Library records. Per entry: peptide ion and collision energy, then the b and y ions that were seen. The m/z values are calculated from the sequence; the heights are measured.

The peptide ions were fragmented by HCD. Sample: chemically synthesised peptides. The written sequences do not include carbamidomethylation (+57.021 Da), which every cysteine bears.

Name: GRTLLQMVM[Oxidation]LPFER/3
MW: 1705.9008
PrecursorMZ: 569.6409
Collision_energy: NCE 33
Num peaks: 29
158.092 1 b3++
175.119 13 y1
214.130 1 b2
226.119 1 y3++
271.176 3 b5++
274.645 13 y4++
304.162 3 y2
315.178 1 b3
331.187 2 y5++
335.206 12 b6++
400.726 11 b7++
404.705 1 y6++
428.262 9 b4
450.260 5 b8++
451.230 7 y3
454.239 2 y7++
523.778 2 b9++
541.346 22 b5
548.283 100 y4
661.367 41 y5
669.404 59 b6
800.445 51 b7
808.402 53 y6
899.513 13 b8
907.471 12 y7
1038.511 7 y8
1046.549 8 b9
1159.633 2 b10
1166.570 1 y9

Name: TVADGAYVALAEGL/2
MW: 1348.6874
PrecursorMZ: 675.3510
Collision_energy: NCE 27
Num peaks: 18
132.102 52 y1
189.123 100 y2
201.123 51 b2
272.160 11 b3
318.166 32 y3
387.187 9 b4
389.203 40 y4
502.287 16 y5
515.246 12 b6
573.324 31 y6
672.393 8 y7
678.309 18 b7
777.378 20 b8
835.456 5 y8
848.415 56 b9
961.499 28 b10
1032.536 14 b11
1218.600 4 b13

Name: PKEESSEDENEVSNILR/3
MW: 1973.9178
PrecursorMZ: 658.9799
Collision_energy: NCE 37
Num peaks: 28
175.119 24 y1
226.155 16 b2
286.140 3 b5++
288.203 13 y2
301.685 1 y5++
329.656 1 b6++
355.198 8 b3
394.177 2 b7++
401.287 9 y3
451.691 9 b8++
484.240 6 b4
515.330 16 y4
516.212 2 b9++
571.272 5 b5
573.233 3 b10++
602.362 100 y5
637.755 2 b11++
658.304 5 b6
701.430 44 y6
787.347 6 b7
830.473 14 y7
902.374 10 b8
944.516 9 y8
1031.416 6 b9
1073.559 2 y9
1145.459 4 b10
1188.585 1 y10
1274.502 3 b11

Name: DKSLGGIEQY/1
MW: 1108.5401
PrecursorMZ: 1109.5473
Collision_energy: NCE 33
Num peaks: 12
182.081 31 y1
244.129 47 b2
310.140 60 y2
331.161 59 b3
439.182 21 y3
444.245 30 b4
501.267 22 b5
558.288 54 b6
666.309 29 y6
671.372 100 b7
800.415 84 b8
928.473 38 b9

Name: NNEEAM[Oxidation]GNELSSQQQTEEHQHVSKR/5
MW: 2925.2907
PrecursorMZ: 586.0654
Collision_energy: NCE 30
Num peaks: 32
175.119 15 y1
229.093 32 b2
303.214 3 y2
313.690 3 y5++
358.136 19 b3
377.720 3 y6++
390.246 16 y3
417.546 3 y10+++
446.249 12 y7++
460.232 4 y11+++
487.178 18 b4
489.314 12 y4
502.918 3 y12+++
510.770 17 y8++
545.605 14 y13+++
558.215 36 b5
574.615 27 y14+++
575.292 42 y9++
603.626 66 y15+++
625.815 100 y10++
641.321 28 y16+++
684.335 4 y17+++
689.845 60 y11++
705.251 12 b6
753.874 69 y12++
817.903 21 y13++
861.419 31 y14++
876.315 8 b8
891.491 5 y7
904.935 52 y15++
961.477 10 y16++
1005.358 15 b9

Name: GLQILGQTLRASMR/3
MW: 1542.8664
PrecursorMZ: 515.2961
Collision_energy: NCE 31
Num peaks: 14
171.113 19 b2
175.119 11 y1
299.171 26 b3
367.211 1 y6++
412.255 8 b4
417.734 4 y7++
464.229 2 y4
481.764 5 y8++
510.274 86 y9++
525.340 1 b5
566.816 100 y10++
582.361 1 b6
623.358 92 y11++
687.388 54 y12++

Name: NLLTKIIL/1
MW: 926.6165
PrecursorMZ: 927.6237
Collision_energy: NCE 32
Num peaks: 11
228.134 75 b2
245.186 4 y2
341.218 80 b3
358.270 1 y3
442.266 60 b4
486.365 14 y4
570.361 19 b5
587.413 8 y5
683.445 100 b6
700.497 2 y6
796.529 24 b7

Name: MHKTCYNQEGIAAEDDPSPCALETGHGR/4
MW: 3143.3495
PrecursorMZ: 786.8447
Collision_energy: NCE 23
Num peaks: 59
175.119 3 y1
232.140 8 y2
264.138 2 y5++
269.107 24 b2
328.659 3 y6++
369.199 4 y3
385.201 4 y7++
397.202 3 b3
420.720 3 y8++
426.221 11 y4
468.197 2 b7++
498.249 2 b4
500.735 2 y9++
527.268 23 y5
532.226 9 b8++
549.261 91 y10++
592.777 5 y11++
596.747 23 b9++
625.258 38 b10++
632.623 2 y18+++
641.304 100 y12++
654.277 2 b17+++
656.311 20 y6
681.800 51 b11++
683.288 7 b18+++
698.817 24 y13++
717.319 52 b12++
737.331 2 y21+++
752.837 19 b13++
756.331 29 y14++
768.982 2 b20+++
769.395 16 y7
775.345 2 y22+++
817.359 16 b14++
820.852 35 y15++
821.343 35 b6
840.432 15 y8
856.371 74 y16++
874.872 9 b15++
891.889 81 y17++
932.385 42 b16++
935.386 6 b7
948.431 7 y18++
959.424 7 y26+++
976.942 35 y19++
1000.463 7 y9
1024.428 22 b18++
1041.463 9 y20++
1063.445 5 b8
1097.516 39 y10
1105.493 2 y21++
1152.970 3 b20++
1184.548 3 y11
1192.487 4 b9
1245.030 2 b22++
1249.509 6 b10
1281.600 15 y12
1362.593 8 b11
1433.630 4 b12

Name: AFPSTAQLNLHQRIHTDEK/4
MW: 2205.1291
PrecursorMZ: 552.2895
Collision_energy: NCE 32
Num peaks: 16
147.113 100 y1
219.113 79 b2
276.155 81 y2
492.230 21 y4
582.299 61 y9++
601.987 47 y15+++
638.841 19 y10++
663.348 97 y17+++
687.348 25 b18+++
695.863 56 y11++
752.405 56 y12++
816.425 58 b8
816.434 58 y13++
851.953 60 y14++
902.477 62 y15++
945.993 74 y16++

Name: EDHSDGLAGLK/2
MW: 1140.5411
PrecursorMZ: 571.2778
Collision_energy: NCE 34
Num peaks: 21
147.113 62 y1
245.077 2 b2
260.197 19 y2
317.218 33 y3
382.136 27 b3
388.255 24 y4
413.172 2 b8++
449.243 100 y9++
469.168 7 b4
501.340 5 y5
506.757 26 y10++
558.361 33 y6
584.195 6 b5
641.216 11 b6
673.388 36 y7
754.300 15 b7
760.420 95 y8
825.337 10 b8
882.359 33 b9
897.479 11 y9
995.443 6 b10

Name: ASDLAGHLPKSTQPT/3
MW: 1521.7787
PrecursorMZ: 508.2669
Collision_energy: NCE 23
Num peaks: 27
120.066 1 y1
159.076 22 b2
217.118 100 y2
274.103 18 b3
326.656 1 b7++
379.706 1 y7++
383.198 1 b8++
387.187 8 b4
458.225 6 b5
495.772 1 b10++
504.777 2 y9++
515.246 1 b6
533.288 5 y10++
568.807 14 y11++
589.812 2 b12++
625.349 15 y12++
652.305 5 b7
653.841 58 b13++
661.352 1 y6
682.862 52 y13++
702.367 1 b14++
726.378 28 y14++
758.404 12 y7
765.389 12 b8
862.442 2 b9
871.488 2 y8
990.537 1 b10